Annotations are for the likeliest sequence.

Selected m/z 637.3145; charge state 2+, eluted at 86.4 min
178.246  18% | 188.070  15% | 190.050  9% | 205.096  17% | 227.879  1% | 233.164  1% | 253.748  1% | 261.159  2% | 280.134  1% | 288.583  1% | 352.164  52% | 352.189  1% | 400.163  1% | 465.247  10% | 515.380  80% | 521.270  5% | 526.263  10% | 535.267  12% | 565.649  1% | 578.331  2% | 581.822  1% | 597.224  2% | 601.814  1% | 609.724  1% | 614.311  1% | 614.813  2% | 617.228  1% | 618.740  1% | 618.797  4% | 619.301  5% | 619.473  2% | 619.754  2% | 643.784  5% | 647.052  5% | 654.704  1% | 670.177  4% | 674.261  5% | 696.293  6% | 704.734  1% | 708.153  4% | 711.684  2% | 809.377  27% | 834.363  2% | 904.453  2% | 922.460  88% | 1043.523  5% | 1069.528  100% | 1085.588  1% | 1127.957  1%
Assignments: 205.10: y1 +W | 352.16: y2 +F | 465.25: y3 +L | 578.33: y4 +L | 1043.52: y8 | 597.22: b5 | 696.29: b6 +V | 809.38: b7 +L | 922.46: b8 +L | 1069.53: b9 +F | 535.27: b9++ | 904.45: b8-H2O | 526.26: b9-H2O++ | 233.16: int LF-CO | 261.16: int LF
Call: TENDHVLLFW
Estimated probability: 99%
Competing matches: none
Modifications: none
Formula: C60H84N14O17
Precursor mass error: +0.4 ppm
Protein: Sortilin-related receptor (SORL1, Q92673)
Location: 2034-2043
Protein's organism: Homo sapiens
Measured neutral mass: 1272.614 Da
Order not fixed by the main ion series: T1-E2, N3-H5

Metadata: The sample was prepared from Homo sapiens. Sample details: material: CD34-enriched hematopoietic progenitor cells from mobilized blood; clinical group: benign (no hematological malignancy); extract: HLA class I peptides (W6/32 immunoaffinity); method: nano-LC-MS/MS, Orbitrap Fusion Lumos, CID, positive. Proteolytic digestion was not part of the sample preparation. Peptides were fragmented with CID.